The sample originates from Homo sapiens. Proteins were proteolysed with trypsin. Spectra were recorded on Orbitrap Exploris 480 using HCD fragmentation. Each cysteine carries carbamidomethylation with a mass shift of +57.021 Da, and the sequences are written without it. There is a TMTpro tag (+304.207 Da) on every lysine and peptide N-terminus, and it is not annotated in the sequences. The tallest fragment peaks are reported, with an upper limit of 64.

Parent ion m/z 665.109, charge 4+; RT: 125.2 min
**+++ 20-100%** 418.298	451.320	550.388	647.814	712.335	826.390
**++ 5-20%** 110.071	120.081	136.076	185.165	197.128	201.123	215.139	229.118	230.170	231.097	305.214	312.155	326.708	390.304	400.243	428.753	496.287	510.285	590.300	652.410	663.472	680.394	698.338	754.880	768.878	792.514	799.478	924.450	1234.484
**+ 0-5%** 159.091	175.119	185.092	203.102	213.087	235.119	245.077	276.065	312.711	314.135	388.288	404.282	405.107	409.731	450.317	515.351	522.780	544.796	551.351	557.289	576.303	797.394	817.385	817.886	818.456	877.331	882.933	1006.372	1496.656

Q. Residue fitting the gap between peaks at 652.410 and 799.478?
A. Delta = 147.068; match: phenylalanine (F) (residue mass 147.068).

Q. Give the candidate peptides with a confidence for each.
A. IPHFGYCDEIDLTELVK [0.99]

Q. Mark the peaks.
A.
m/z 110.071: imm(H)
m/z 120.081: imm(F)
m/z 136.076: imm(Y)
m/z 197.128: internal-LT-H2O
m/z 201.123: internal-ID-CO
m/z 203.102: internal-TE-CO
m/z 213.087: internal-TE-H2O
m/z 215.139: internal-LT
m/z 229.118: internal-ID
m/z 231.097: internal-TE
m/z 235.119: internal-PH
m/z 245.077: internal-DE
m/z 276.065: internal-CD
m/z 305.214: intact tag
m/z 326.708: b3(2+)
m/z 390.304: a1
m/z 400.243: b4(2+)
m/z 405.107: internal-CDE
m/z 418.298: b1
m/z 428.753: b5(2+)
m/z 451.320: y1
m/z 510.285: b6(2+)
m/z 515.351: b2
m/z 550.388: y2
m/z 590.300: b7(2+)
m/z 647.814: b8(2+)
m/z 652.410: b3
m/z 663.472: y3
m/z 712.335: b9(2+)
m/z 768.878: b10(2+)
m/z 792.514: y4
m/z 799.478: b4
m/z 817.385: b11-H2O(2+)
m/z 817.886: b11-H2O(2+) 13C
m/z 826.390: b11(2+)
m/z 882.933: b12(2+)
m/z 924.450: b13-H2O(2+)